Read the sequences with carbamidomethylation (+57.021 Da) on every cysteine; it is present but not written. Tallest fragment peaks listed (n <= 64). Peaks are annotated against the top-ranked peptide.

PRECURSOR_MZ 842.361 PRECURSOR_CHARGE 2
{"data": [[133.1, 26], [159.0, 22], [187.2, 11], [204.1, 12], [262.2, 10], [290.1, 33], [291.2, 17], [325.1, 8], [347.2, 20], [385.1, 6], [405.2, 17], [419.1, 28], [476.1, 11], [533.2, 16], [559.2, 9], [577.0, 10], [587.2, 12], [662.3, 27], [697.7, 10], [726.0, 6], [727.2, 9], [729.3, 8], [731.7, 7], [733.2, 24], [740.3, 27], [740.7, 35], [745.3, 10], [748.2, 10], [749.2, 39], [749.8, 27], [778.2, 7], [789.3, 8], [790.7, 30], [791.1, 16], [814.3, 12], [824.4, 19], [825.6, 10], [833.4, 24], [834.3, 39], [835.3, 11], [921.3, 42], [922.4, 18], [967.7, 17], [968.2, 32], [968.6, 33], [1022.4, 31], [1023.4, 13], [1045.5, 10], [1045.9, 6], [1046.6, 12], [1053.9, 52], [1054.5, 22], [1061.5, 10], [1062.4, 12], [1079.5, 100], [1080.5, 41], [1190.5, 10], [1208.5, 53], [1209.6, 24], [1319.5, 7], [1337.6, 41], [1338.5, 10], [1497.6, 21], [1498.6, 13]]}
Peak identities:
204.1	y2 +GK
291.2	y3 +S
405.2	y4 +N
533.2	y5 +Q
733.2	y7 +AE
834.3	y8 +T
921.3	y9 +S
1022.4	y10 +T
1079.5	y11 +G
1208.5	y12 +Q[Deamidated]
1337.6	y13 +E
1497.6	y14 +C
749.2	y14²⁺
187.2	b2 +SV
347.2	b3 +C
476.1	b4 +E
1061.5	y11-H2O
1062.4	y11-NH3
1190.5	y12-H2O
1319.5	y13-H2O
740.3	y14-H2O²⁺
587.2	b5-H2O
745.3	b7-H2O
159.0	a2
662.3	y6 or b6
833.4	prec-H2O²⁺
835.3	y8 M+1
922.4	y9 M+1
1023.4	y10 M+1
1080.5	y11 M+1
1209.6	y12 M+1
1338.5	y13 M+1
1498.6	y14 M+1
Rank 1: SVCEQ[Deamidated]GTSTAEQNSGK
Reliability: 0.98
Also possible: nothing close
Molecular formula: C64H106N20O31S
Share of listed intensity explained: 60%
Observed mass: 1682.707 Da
Order not fixed by the main ion series: S1-V2, A10-E11, G15-K16

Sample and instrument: The sample was prepared from Mus musculus. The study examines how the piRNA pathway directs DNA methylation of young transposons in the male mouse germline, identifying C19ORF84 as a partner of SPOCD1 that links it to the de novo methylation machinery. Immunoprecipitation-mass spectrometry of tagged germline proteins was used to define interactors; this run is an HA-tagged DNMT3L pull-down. Proteolytic enzyme: trypsin. Measured on Orbitrap Fusion Lumos (HCD). Fragment m/z values are accurate only to about 0.5.